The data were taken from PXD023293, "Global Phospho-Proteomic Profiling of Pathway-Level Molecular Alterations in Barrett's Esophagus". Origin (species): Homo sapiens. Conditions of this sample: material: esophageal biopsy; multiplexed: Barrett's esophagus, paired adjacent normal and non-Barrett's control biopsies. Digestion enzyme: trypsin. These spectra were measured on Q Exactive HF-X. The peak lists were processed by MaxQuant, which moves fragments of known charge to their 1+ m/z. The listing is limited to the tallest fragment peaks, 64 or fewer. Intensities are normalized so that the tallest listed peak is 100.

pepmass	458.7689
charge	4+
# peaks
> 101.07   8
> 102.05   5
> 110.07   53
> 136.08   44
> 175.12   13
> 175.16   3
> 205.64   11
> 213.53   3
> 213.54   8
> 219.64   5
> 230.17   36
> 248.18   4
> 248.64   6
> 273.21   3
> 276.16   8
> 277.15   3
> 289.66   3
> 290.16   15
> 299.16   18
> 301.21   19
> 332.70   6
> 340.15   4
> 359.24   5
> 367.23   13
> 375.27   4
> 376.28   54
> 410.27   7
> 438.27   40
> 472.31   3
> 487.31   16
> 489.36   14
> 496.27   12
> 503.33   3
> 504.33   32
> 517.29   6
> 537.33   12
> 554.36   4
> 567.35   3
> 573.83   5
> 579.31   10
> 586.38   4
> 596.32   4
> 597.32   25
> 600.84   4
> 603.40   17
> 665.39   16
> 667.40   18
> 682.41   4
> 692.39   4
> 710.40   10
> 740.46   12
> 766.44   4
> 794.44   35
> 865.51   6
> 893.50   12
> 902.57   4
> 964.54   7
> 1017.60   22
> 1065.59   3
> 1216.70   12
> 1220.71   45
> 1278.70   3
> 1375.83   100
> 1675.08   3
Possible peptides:
  (tmt)-AHVQEVAQHNLK(tmt), probability 99%
Elemental formula: C75[13C]8H136N22[15N]2O22
Calculated mass: 1831.0470 Da
Precursor mass error: -0.3 ppm
Explained intensity: 42%
Backbone bonds with an ion: 11 of 11
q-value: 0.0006
Source protein: Kinectin (KTN1, Q86UP2)
Species: Homo sapiens
Order not shown by the fragments: none
Identified fragments:
376.28 y1
489.36 y2
603.40 y3
740.46 y4
301.21 b1
438.27 b2
219.64 b2²⁺
537.33 b3
665.39 b4
794.44 b5
893.50 b6
964.54 b7
586.38 y3-NH3
1278.70 y9-NH3
273.21 a1
410.27 a2
766.44 a5
865.51 a6
101.07 immonium Q
102.05 immonium E
110.07 immonium H
230.17 whole tag